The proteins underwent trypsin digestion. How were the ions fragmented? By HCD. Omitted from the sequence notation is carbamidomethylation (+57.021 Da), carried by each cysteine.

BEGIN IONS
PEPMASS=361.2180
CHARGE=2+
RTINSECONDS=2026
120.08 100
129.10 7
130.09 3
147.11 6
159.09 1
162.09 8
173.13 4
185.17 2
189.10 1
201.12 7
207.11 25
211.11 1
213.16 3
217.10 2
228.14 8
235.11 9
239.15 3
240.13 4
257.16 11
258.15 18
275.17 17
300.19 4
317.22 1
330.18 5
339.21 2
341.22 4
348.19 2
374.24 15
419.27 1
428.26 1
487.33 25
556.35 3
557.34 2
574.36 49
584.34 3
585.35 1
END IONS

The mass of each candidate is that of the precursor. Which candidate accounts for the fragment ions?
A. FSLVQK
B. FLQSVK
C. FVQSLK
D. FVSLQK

Candidate A: FSLVQK. Matching the b and y ions to the spectrum gives 7 for A, 2 for B, 2 for C and 3 for D.

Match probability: 0.95
Annotated peaks: 120.08 is immonium F, 129.10 is y1-H2O, 130.09 is y1-NH3, 147.11 is y1, 173.13 is SL-CO internal, 185.17 is LV-CO internal, 201.12 is SL internal, 207.11 is a2, 213.16 is LV internal, 217.10 is b2-H2O, 228.14 is VQ internal, 235.11 is b2, 257.16 is y2-H2O, 258.15 is y2-NH3, 275.17 is y2, 300.19 is SLV internal, 330.18 is b3-H2O, 341.22 is LVQ internal, 348.19 is b3, 374.24 is y3, 428.26 is SLVQ internal, 487.33 is y4, 556.35 is y5-H2O, 574.36 is y5